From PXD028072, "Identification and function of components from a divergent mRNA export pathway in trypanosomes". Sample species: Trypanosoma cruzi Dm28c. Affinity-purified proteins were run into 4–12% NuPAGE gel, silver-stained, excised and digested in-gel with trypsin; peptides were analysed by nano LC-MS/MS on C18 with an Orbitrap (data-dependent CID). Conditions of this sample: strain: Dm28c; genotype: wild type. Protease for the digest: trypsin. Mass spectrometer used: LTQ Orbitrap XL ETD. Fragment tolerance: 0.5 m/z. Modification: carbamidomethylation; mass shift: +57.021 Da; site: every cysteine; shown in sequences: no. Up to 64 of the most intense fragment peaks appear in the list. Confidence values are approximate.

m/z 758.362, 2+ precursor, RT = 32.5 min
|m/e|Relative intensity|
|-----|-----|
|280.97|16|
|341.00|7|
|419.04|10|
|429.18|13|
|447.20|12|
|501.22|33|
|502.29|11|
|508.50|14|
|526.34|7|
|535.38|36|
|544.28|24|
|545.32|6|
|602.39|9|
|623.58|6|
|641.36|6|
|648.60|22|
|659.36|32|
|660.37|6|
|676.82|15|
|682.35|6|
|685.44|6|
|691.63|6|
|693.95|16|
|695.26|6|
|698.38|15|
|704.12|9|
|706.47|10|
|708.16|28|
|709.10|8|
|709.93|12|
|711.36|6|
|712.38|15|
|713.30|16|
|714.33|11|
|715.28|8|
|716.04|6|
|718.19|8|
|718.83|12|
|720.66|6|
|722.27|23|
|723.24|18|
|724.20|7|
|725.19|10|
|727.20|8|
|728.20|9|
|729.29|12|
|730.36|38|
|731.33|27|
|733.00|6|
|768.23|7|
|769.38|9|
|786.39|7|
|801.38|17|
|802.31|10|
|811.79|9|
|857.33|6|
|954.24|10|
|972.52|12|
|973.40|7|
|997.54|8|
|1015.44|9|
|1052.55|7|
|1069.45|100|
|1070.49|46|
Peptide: YGPEPGNAAGTPAASR, firm, 99%
Chemical formula: C64H98N20O23
Theoretical neutral mass: 1514.7114 Da
Cleavages seen: 9 of 15
Protein match: Uncharacterized protein (TCDM_08432, V5AS97)
Observed mass: 1514.709 Da
Peak assignments: {"b4-H2O": 429.18, "b4": 447.20, "y5": 501.22, "y5 M+1": 502.29, "y12^2": 535.38, "b5": 544.28, "b5 M+1": 545.32, "y6": 602.39, "y7-H2O": 641.36, "y14^2": 648.60, "y7": 659.36, "y7 M+1": 660.37, "y15^2": 676.82, "y8-H2O": 712.38, "y8-NH3": 713.30, "b7": 715.28, "y8": 730.36, "b8-H2O": 768.23, "b8-NH3": 769.38, "b8": 786.39, "y9": 801.38, "y9 M+1": 802.31, "b9": 857.33, "y11": 972.52, "y11 M+1": 973.40, "b11-H2O": 997.54, "b11": 1015.44, "y12-NH3": 1052.55, "y12": 1069.45, "y12 M+1": 1070.49}